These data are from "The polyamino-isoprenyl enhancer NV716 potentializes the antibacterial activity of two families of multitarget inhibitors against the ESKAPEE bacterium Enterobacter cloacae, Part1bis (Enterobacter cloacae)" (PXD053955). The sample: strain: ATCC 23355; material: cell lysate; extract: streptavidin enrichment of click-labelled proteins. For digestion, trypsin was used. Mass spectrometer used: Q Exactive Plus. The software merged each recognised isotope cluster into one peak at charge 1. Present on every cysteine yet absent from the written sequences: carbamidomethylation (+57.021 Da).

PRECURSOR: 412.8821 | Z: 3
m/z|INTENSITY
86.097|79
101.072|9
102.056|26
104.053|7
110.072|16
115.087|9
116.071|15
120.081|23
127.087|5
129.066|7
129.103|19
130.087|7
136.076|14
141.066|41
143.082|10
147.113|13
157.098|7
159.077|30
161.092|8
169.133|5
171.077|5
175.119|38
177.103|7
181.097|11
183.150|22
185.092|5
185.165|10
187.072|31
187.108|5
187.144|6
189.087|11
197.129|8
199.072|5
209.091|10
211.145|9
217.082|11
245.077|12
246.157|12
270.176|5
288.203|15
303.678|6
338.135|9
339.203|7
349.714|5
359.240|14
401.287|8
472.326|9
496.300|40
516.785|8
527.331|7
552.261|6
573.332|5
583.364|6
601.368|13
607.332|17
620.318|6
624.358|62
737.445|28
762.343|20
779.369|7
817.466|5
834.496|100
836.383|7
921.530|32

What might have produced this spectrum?
ADESPIQHLAR
P(correct): 99%

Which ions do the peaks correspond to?
86.097 is L/I immonium | 101.072 is Q immonium | 102.056 is E immonium | 110.072 is H immonium | 157.098 is int SP-28 | 159.077 is a2 | 175.119 is y1 | 183.150 is int PI-28 | 185.092 is int SP | 187.072 is b2 | 189.087 is int ES-28 | 199.072 is int ES-18 | 211.145 is int PI | 217.082 is int ES | 245.077 is int DE | 246.157 is y2 | 339.203 is int PIQ | 359.240 is y3 | 496.300 is y4 | 516.785 is y9-18(2+) | 607.332 is y5-17 | 624.358 is y5 | 737.445 is y6 | 817.466 is y7-17 | 834.496 is y7 | 921.530 is y8

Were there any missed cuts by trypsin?
Zero.

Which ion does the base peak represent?
m/z 834.496 is y7: the last 7 residues (PIQHLAR), charge 1+.